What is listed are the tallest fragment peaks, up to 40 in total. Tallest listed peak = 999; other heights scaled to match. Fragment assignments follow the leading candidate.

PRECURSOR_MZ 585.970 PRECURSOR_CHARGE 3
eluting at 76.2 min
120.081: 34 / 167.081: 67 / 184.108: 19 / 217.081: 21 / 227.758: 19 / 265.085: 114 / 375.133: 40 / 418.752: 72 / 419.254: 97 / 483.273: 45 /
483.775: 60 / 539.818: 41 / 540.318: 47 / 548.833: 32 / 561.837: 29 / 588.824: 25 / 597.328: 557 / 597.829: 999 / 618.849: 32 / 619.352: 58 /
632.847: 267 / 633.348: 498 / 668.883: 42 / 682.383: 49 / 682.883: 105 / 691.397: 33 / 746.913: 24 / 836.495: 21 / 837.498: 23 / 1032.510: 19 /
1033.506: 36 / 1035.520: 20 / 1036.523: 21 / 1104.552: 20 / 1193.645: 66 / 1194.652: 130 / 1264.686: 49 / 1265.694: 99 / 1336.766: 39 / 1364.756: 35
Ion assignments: y_2 (265.085), b_4 (836.495), b_4(2+) (418.752), b_5(2+) (483.273), b_6(2+) (539.818), b_7 (1193.645), b_7(2+) (597.328), b_8 (1264.686), b_8(2+) (632.847), b_9(2+) (682.383), y_3-H2O (375.133), imm. F (120.081), b_6(2+) 13C (540.318)
Best match: [TMTpro]-RFLDELDAVQMD (prob. 99%)
Formula: C70[13C]7H123N17[15N]2O25S | Calculated mass: 1754.8834 Da | Matched intensity: 35% | Cleavages seen: 7 of 11 | Precursor neutral mass: 1754.888 Da

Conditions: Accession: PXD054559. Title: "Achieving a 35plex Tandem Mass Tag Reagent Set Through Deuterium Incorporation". Source organism: Homo sapiens. The sample: material: cells. Peptides were produced with trypsin as the protease. Fragmentation was done with HCD.